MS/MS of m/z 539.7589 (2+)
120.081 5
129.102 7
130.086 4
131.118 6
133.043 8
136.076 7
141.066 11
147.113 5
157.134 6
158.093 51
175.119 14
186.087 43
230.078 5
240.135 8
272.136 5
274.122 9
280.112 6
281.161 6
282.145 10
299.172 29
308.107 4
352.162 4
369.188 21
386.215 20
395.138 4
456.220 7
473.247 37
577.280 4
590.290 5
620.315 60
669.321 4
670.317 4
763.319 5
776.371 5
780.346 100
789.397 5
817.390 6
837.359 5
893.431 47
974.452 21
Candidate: NALC[Carbamidomethyl]FSPNR
Match probability: 99%
Alternatives: none
Modifications: carbamidomethylation on C4 | Theoretical neutral mass: 1077.5026 Da | Share of listed intensity explained: 80% | Backbone bonds with an ion: 6 of 8 | Protein's organism: Homo sapiens | Residues whose order the peaks leave open: N1-A2, P7-N8
What each peak is: y1 = 175.12, y3 = 386.22, y4 = 473.25, y5 = 620.32, y6 = 780.35, y7 = 893.43, b2 = 186.09, b3 = 299.17, y2-NH3 = 272.14, y3-NH3 = 369.19, y4-NH3 = 456.22, y6-NH3 = 763.32, b3-H2O = 281.16, b3-NH3 = 282.15, a2 = 158.09, int. LC[Carbamidomethyl] = 274.12, int. C[Carbamidomethyl]F-CO = 280.11, int. C[Carbamidomethyl]F = 308.11, int. C[Carbamidomethyl]FS = 395.14, imm. F = 120.08, imm. C(cam) = 133.04

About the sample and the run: The analysed material came from Homo sapiens. The sample: clinical group: histologically normal; time: adult; material: monocytes; extract: basic reversed-phase peptide fractionation; method: basic reversed-phase fractionation, LTQ Orbitrap Elite; fraction: 09. For these spectra the fragmentation method was HCD.